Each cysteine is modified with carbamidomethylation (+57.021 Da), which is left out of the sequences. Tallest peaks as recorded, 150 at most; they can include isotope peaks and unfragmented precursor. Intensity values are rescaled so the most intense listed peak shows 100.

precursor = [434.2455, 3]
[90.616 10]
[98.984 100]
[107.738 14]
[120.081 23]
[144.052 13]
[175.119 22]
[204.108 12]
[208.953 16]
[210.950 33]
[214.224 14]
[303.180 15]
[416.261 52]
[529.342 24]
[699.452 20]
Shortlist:
  NATESVGLILQR	90%
Chemical formula: C55H97N17O19; Source protein: UDP-N-acetylglucosamine diphosphorylase (ASPBRDRAFT_48891, A0A1L9U4I9); Location: 308-319; Organism: Aspergillus brasiliensis; Observed mass: 1299.715 Da
Interpreted peaks:
ion	m/z
y1 +R	175.119
y2 +Q	303.180
y3 +L	416.261
y4 +I	529.342
y6 +GL	699.452

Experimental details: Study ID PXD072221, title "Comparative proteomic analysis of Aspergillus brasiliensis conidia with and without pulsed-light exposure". Material from Aspergillus brasiliensis CBS 101740 was analysed. Experimental condition: strain: CBS 101740; material: conidia; treatment: pulsed light; dose: 1.24 J/cm2. Proteolysis: trypsin. The measurements were made on Q Exactive HF.